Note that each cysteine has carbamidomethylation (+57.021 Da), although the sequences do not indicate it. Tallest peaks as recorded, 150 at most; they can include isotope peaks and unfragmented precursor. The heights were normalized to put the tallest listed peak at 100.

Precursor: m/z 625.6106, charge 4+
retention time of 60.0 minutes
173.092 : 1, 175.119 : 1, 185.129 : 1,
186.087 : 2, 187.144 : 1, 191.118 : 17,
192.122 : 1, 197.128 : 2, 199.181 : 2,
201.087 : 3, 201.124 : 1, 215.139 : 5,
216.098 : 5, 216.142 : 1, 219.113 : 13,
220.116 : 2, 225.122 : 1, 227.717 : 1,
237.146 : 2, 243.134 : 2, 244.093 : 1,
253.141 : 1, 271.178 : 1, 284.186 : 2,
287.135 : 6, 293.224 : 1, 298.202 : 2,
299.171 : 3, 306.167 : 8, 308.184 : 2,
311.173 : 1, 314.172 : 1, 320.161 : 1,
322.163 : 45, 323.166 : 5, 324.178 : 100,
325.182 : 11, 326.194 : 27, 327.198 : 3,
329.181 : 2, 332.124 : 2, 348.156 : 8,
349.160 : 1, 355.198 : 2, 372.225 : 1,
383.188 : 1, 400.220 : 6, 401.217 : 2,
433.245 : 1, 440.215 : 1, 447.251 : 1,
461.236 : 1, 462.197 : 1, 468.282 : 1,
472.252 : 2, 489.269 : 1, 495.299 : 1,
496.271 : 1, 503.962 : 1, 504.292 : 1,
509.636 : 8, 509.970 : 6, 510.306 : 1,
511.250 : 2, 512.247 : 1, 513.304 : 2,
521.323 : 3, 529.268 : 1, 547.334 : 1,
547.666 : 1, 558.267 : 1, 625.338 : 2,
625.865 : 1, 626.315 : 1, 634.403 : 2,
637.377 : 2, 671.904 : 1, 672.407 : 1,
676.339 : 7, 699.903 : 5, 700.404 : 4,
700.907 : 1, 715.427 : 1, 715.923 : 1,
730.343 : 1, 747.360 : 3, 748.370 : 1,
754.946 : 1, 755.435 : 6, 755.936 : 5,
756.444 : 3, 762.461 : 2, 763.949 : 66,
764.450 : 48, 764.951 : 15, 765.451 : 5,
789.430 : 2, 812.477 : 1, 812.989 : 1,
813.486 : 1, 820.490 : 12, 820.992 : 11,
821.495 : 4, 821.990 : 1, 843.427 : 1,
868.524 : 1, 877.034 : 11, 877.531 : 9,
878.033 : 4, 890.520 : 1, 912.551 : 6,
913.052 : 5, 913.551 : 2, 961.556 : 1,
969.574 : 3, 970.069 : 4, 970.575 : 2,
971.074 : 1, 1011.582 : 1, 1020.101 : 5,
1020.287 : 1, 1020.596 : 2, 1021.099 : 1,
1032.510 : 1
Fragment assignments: int. AE-CO 173.092, int. AL 185.129, int. NA 186.087, int. LT-CO 187.144, a2 191.118, a2 iso1 192.122, int. LT-H2O 197.128, int. AE 201.087, y2-NH3 201.124, int. LT 215.139, int. TN 216.098, int. LT iso1 216.142, b2 219.113, b2 iso1 220.116, int. EL-H2O 225.122, int. EL 243.134, int. TNA 287.135, int. NAL 299.171, int. LTN-H2O 311.173, int. AEL 314.172, a3 320.161, int. LTN 329.181, b3 348.156, b3 iso1 349.160, int. LTNA 400.220, a4 433.245, b4 461.236, y8²⁺ 495.299, y14³⁺ 509.636, y14³⁺ iso1 509.970, y14³⁺ iso2 510.306, y4 521.323, y15³⁺ 547.334, y15³⁺ iso1 547.666, y5 634.403, b6 676.339, y13²⁺ 715.427, y13²⁺ iso1 715.923, b7-NH3 730.343, b7 747.360, y14-NH3²⁺ 755.435, y14-NH3²⁺ iso1 755.936, y14-NH3²⁺ iso2 756.444, y6 762.461, y14²⁺ 763.949, y14²⁺ iso1 764.450, y14²⁺ iso2 764.951, y14²⁺ iso3 765.451, y15²⁺ 820.490, y15²⁺ iso1 820.992, y15²⁺ iso2 821.495, y15²⁺ iso3 821.990, b8-NH3 843.427, y16-NH3²⁺ 868.524, y16²⁺ 877.034, y16²⁺ iso1 877.531, y16²⁺ iso2 878.033, y7 890.520, y17²⁺ 912.551, y17²⁺ iso1 913.052, y17²⁺ iso2 913.551, y18²⁺ 969.574, y18²⁺ iso1 970.069, y18²⁺ iso2 970.575, y18²⁺ iso3 971.074, y19-NH3²⁺ 1011.582, y19²⁺ 1020.101, y19²⁺ iso1 1020.596, y19²⁺ iso2 1021.099
Matches:
  FAELTNALIPGGRGLVQQLFRAK (99%)
Calculated mass: 2498.4122 Da
Precursor error: +0.5 ppm
Explained intensity: 58%
Source protein: Uncharacterized protein (MXAN_4293, Q1D4F5)
Location: 24-46

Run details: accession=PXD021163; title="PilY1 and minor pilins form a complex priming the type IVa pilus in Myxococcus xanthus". This one is from Myxococcus xanthus DK 1622. Recorded for this sample: strain: DK1622 derivative. Protein cleavage by trypsin. Mass spectrometer: Q Exactive.